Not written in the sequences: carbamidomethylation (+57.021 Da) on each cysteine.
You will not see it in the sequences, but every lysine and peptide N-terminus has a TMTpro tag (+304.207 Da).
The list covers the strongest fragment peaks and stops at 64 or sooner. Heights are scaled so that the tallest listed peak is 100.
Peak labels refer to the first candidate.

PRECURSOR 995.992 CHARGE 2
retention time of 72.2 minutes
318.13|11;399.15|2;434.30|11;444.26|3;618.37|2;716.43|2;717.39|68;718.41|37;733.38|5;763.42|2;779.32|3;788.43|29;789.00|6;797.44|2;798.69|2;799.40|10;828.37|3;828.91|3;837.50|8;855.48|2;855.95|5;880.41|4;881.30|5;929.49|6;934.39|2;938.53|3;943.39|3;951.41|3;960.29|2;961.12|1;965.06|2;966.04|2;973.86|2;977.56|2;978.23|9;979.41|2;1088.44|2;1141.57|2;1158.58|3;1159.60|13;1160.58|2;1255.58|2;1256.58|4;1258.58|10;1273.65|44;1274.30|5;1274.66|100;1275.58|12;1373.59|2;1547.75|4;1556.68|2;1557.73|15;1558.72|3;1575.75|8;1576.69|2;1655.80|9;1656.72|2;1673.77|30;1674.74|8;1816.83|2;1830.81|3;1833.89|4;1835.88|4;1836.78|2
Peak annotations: b1 (434.30), y4 (444.26), b3 (618.37), b4 (733.38), y15++ (779.32), y12 (1258.58), b12 (1547.75), y15 (1557.73), y15 iso1 (1558.72), a14 (1673.77), b15 (1816.83)
Candidate: EALDGIEEVTGEPGDR
Confidence: good, 90%
Not ruled out: none
Modified residues: only the fixed ones | Calculated mass: 1989.9816 Da | Intensity explained: 15% | From protein: Methylated-DNA--protein-cysteine methyltransferase (KY5_6380, A0A291QIK9) | Order not shown by the fragments: A2-L3, G5-E12, P13-D15

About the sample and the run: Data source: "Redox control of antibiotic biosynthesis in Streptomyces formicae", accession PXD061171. This sample is of Streptomyces formicae origin. Recorded for this sample: material: whole-cell biomass; medium: SFM agar; time: 5 days growth. Protease used: trypsin. Instrument = Orbitrap Eclipse; fragmentation = CID. Fragment m/z values are accurate only to about 0.5.